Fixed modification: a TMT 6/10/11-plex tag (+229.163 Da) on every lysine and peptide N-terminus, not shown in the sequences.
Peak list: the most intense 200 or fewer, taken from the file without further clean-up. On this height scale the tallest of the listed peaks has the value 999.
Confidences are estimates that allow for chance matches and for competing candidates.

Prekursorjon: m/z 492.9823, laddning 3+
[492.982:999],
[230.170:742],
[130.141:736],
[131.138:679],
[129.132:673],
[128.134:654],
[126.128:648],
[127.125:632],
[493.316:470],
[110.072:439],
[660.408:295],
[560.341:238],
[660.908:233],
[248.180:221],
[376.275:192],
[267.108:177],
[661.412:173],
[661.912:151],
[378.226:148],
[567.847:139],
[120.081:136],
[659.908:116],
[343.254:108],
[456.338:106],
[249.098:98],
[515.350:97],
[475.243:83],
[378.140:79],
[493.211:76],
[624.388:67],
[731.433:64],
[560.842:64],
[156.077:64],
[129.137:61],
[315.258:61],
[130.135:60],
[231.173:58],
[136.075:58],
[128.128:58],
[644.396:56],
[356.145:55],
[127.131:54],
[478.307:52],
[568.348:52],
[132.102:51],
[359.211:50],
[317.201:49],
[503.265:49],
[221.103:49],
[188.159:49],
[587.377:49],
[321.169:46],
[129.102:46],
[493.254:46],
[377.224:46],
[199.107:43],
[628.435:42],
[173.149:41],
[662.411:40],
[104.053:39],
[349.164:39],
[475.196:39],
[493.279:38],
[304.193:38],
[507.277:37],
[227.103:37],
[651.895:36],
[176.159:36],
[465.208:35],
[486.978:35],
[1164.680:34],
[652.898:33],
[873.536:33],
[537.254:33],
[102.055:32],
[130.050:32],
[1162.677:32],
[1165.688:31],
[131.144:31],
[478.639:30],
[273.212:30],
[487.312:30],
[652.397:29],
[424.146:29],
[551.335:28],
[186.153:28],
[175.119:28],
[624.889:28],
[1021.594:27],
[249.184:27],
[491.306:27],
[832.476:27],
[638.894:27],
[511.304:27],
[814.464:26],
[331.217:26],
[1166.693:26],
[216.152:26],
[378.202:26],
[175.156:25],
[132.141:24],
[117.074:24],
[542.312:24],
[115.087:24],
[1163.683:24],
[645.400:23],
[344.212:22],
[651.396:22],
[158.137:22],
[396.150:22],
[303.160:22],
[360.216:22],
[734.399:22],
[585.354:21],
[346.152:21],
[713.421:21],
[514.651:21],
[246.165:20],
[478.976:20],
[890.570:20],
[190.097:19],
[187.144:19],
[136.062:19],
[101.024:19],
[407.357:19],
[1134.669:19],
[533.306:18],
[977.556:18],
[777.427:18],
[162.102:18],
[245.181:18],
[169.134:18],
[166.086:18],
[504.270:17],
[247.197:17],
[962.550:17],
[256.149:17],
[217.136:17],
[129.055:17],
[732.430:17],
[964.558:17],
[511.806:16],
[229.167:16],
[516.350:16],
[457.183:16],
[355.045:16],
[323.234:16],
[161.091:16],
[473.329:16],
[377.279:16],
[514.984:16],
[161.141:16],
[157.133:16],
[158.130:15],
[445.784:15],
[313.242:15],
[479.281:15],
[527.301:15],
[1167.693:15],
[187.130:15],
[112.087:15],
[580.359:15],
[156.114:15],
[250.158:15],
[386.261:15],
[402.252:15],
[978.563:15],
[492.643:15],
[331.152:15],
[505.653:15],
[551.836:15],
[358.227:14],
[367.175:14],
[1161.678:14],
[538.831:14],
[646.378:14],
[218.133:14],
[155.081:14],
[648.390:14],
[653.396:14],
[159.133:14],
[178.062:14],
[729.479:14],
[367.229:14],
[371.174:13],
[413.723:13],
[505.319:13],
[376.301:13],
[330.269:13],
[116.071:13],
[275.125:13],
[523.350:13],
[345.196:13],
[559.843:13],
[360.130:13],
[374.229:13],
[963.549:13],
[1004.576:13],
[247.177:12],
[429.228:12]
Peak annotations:
376.275	y1+
323.234	y3++
890.570	y6+
445.784	y6++
1021.594	y7+
511.304	y7++
1134.669	y8+
567.847	y8++
343.254	b1+
456.338	b2+
587.377	b3+
644.396	b4+
731.433	b5+
832.476	b6+
551.335	b8++
515.350	y2-NH3+
628.435	y3-NH3+
729.479	y4-NH3+
873.536	y6-NH3+
1004.576	y7-NH3+
713.421	b5-H2O+
814.464	b6-H2O+
315.258	a1+
486.978	precursor-H2O+++
492.982	precursor+++
104.053	imm M
112.087	imm R-NH3
230.170	intact tag
126.128	reporter
127.125	reporter
127.131	reporter
128.128	reporter
128.134	reporter
129.132	reporter
129.137	reporter
130.135	reporter
130.141	reporter
131.138	reporter
131.144	reporter
132.141	reporter isotope
231.173	intact tag isotope
377.279	y1+ isotope
487.312	precursor-H2O+++ isotope
511.806	y7++ isotope
516.350	y2-NH3+ isotope
551.836	b8++ isotope
568.348	y8++ isotope
645.400	b4+ isotope
732.430	b5+ isotope
Best hit: ILMGSTLRK
Chance of being right: 99%
Elemental formula: C60[13C]8H123N15[15N]2O16S | Precursor error: -0.9 ppm | Bonds covered: 7 of 8 | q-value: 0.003 | Precursor neutral mass: 1475.925 Da

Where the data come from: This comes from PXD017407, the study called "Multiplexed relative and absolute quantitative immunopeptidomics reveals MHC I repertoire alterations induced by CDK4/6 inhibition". The biological material was derived from Homo sapiens. MHC class I peptides immunoprecipitated with heavy-labelled hipMHC standards added, size-exclusion filtered, TMT 6-plex labelled, SP3 cleanup; C18 trap and analytical capillary column, Q Exactive HF-X. Proteins were cut into peptides with trypsin. Fragmentation was carried out by HCD.